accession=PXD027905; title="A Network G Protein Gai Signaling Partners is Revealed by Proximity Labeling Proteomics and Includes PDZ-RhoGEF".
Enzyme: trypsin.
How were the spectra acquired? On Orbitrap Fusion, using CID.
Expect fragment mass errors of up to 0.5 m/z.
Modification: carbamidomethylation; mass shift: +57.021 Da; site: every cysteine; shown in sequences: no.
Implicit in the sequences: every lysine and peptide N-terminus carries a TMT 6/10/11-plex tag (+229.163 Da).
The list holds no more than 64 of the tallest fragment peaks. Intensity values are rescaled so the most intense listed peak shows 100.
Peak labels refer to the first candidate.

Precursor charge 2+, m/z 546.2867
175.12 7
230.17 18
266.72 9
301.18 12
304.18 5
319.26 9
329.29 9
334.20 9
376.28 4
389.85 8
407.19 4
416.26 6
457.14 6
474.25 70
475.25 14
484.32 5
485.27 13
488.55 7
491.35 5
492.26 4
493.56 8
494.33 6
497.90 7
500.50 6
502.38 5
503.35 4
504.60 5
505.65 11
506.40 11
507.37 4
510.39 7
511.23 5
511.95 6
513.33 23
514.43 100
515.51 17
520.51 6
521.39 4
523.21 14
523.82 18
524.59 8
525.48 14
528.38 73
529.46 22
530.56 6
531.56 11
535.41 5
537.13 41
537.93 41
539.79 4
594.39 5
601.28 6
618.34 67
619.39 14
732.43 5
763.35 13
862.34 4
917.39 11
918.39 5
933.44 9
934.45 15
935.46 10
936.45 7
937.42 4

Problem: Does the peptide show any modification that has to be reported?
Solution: Negative.

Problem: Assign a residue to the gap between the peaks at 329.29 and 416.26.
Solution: The match is serine (S): gap 86.97, residue mass 87.03.

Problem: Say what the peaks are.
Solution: {"175.12": "y1", "474.25": "y4", "763.35": "y7", "329.29": "b1", "416.26": "b2", "618.34": "b4", "732.43": "b5", "917.39": "b7", "457.14": "y4-NH3", "485.27": "b3-H2O", "301.18": "a1", "537.13": "parent-H2O²⁺", "619.39": "b4+i", "918.39": "b7+i"}

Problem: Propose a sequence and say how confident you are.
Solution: VSSDNGQR, probability 0.95

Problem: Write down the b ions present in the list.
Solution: b1, b2, b4, b5 and b7.

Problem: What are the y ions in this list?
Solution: y1, y4 and y7.

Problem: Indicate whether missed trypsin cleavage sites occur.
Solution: None present.